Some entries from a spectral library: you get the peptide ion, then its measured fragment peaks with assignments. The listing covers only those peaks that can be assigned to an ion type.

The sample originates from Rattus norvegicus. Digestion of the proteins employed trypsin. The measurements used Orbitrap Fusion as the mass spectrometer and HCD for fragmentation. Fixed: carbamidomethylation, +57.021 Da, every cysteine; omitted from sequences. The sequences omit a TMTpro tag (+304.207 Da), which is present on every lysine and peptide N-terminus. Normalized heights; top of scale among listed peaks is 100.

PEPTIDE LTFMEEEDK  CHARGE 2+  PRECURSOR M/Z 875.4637
305.214 73 tag ion
390.304 58 a1
418.298 100 b1
451.320 96 y1
501.335 10 b2-H2O
519.346 47 b2
566.347 33 y2
638.419 13 a3
648.404 11 b3-H2O
666.414 43 b3
695.390 27 y3
769.459 7 a4
797.455 26 b4
824.432 28 y4
866.460 8 precursor-H2O++
926.497 32 b5
953.474 18 y5
1055.540 23 b6
1084.513 16 y6
1184.582 15 b7
1231.584 12 y7
1299.610 22 b8
1332.632 22 y8
Certainty: firm